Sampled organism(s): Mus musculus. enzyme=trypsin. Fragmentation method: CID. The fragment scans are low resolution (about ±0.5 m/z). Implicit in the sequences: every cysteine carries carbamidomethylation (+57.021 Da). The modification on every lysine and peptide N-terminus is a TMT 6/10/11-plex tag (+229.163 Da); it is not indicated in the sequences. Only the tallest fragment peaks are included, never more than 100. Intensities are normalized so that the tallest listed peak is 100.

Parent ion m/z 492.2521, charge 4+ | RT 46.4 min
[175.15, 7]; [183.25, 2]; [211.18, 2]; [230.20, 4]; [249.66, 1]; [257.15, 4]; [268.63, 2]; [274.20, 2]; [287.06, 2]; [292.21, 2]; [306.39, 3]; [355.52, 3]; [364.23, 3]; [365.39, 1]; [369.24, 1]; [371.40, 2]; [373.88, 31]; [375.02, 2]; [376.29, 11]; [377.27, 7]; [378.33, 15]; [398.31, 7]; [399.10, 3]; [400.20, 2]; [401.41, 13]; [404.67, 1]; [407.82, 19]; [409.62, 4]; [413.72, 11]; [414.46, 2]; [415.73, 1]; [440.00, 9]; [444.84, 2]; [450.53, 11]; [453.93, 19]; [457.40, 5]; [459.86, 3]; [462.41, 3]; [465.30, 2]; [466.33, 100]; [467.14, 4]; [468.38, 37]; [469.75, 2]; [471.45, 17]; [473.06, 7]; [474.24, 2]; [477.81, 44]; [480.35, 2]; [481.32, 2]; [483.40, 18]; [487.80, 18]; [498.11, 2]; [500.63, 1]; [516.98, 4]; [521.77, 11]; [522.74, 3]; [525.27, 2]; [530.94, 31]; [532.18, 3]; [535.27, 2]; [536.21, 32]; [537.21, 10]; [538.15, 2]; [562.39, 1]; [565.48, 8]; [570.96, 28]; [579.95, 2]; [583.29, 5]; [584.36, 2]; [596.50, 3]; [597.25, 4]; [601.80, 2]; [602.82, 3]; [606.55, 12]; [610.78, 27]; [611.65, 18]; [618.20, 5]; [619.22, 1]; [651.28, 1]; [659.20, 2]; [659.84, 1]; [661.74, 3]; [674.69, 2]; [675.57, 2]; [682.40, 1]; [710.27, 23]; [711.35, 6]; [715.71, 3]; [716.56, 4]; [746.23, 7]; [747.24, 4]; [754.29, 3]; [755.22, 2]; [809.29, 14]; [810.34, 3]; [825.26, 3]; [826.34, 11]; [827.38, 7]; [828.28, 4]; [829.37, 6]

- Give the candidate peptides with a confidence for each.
  CLDHAPHCPLCK, secure, 99%

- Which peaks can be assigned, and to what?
  373.88 y(4)^2 | 376.29 y(1) | 378.33 b(4)^2 | 407.82 b(8)^3 | 413.72 b(5)^2 | 440.00 b(9)^3 | 450.53 y(9)^3 | 477.81 b(10)^3 | 487.80 prec-H2O^4 | 530.94 b(7)^2 | 536.21 y(2) | 537.21 y(2)+i | 570.96 y(7)^2 | 606.55 y(8)^2 | 610.78 b(8)^2 | 618.20 b(3) | 619.22 b(3)+i | 826.34 b(5) | 827.38 b(5)+i

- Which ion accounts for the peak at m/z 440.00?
  That's b(9)^3 at m/z 440.00, in other words the first 9 residues (CLDHAPHCP), charge 3+.

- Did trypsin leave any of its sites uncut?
  None.

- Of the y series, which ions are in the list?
  y1, y2, y4, y7, y8 and y9.

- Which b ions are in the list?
  b3, b4, b5, b7, b8, b9 and b10.